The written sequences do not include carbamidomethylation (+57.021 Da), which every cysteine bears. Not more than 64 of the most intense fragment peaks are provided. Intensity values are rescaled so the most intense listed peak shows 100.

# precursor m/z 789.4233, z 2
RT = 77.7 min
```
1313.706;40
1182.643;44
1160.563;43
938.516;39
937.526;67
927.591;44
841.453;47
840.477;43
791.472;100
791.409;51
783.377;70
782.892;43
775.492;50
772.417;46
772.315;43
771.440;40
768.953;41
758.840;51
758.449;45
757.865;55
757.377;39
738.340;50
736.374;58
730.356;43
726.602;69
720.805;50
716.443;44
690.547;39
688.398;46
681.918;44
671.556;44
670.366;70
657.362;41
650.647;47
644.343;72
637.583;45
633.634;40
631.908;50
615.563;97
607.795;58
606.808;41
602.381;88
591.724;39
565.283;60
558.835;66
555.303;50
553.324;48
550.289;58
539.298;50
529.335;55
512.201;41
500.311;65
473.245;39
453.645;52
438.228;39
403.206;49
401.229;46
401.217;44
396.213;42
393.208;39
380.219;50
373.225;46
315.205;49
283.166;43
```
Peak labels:
ion	m/z
y3 +LTF	380.219
b7	644.343
b9 +PV	840.477
b6-H2O	555.303
Leading candidate: LMVTGAAPVSATVLTF [60%]
Measured neutral mass: 1576.832 Da

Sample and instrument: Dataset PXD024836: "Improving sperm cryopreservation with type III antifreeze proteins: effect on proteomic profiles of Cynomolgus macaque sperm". Sample conditions: organism: Macaca fascicularis; material: sperm. The proteins were cleaved with trypsin. Acquisition was done on timsTOF Pro.